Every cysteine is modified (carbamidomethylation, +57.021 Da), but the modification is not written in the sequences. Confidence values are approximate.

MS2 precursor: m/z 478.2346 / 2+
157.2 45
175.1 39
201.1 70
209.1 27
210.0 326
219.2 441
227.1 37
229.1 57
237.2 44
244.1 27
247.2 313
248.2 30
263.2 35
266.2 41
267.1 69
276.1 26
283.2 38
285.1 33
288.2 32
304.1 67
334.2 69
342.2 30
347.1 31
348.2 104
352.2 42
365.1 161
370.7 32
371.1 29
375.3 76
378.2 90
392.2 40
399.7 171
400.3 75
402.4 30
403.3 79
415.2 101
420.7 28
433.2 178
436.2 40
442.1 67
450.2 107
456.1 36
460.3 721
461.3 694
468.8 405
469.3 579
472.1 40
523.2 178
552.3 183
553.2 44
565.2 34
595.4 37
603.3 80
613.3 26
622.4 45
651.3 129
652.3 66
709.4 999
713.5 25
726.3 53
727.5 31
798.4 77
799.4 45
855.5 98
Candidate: FVSVSCTR, probability 0.98
Mods: only the fixed ones
Elemental formula: C40H66N12O13S
Calculated monoisotopic mass: 954.4593 Da
Error: -4.9 ppm
Backbone bonds with an ion: 6 of 7
Source protein: Glyceraldehyde-3-phosphate dehydrogenase (AB1Y20_003222, A0AB34JCT4)
Residues: 177-184
Taxon: Prymnesium parvum
Neutral mass: 954.455 Da
Fragment ions: 175.1 (y1 +R) | 276.1 (y2 +T) | 436.2 (y3 +C) | 523.2 (y4 +S) | 622.4 (y5 +V) | 709.4 (y6 +S) | 247.2 (b2 +FV) | 334.2 (b3 +S) | 433.2 (b4 +V) | 157.2 (y1-H2O) | 229.1 (b2-H2O) | 415.2 (b4-H2O) | 219.2 (a2) | 469.3 (parent-H2O²⁺)

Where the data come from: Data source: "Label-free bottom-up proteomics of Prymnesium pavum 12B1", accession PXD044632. The sample under study is from Prymnesium parvum. Sample details: strain: 12B1; material: lyophilized cell pellet; extract: tryptic peptides (urea/SDS lysate). Cleavage enzyme: trypsin. The mass spectrometer used was Orbitrap Fusion, with CID as the fragmentation method. Fragments were measured at unit resolution, so match them within 0.5 m/z.